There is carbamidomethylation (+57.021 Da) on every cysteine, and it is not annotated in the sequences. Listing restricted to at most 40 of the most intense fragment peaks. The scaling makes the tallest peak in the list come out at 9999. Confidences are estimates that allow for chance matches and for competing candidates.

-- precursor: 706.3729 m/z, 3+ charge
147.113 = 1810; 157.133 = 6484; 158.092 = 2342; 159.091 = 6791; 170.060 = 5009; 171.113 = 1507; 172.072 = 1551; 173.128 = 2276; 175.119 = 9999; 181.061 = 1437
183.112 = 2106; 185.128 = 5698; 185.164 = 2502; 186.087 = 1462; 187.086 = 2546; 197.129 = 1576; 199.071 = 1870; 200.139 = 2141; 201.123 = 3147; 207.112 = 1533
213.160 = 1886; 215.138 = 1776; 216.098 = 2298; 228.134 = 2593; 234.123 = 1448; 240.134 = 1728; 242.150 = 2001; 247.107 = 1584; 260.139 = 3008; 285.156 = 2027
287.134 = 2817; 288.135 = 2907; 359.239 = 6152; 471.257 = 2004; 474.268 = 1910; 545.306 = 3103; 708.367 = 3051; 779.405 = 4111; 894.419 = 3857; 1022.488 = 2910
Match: ALTNAIGNLNIQDAYADALR
Certainty: almost certain, 99%
Precursor mass error: +2.6 ppm
Intensity explained: 59%
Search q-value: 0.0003
Precursor neutral mass: 2116.097 Da
Residues the ladder does not order: A1-L2, T3-A5, I6-I11, Q12-D13, A18-L19
Interpreted peaks: 157.133 a2, 158.092 y1-17, 171.113 internal IG, 172.072 internal GN, 175.119 y1, 185.128 b2, 186.087 internal NA, 197.129 internal LT-18, 200.139 internal NL-28, 215.138 internal LT, 216.098 internal TN, 228.134 internal NL, 242.150 internal IQ, 285.156 internal IGN, 287.134 internal TNA, 359.239 y3, 471.257 b5, 474.268 y4, 545.306 y5, 708.367 y6, 779.405 y7, 1022.488 y9

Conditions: Digested with trypsin. Peptides were fragmented with HCD.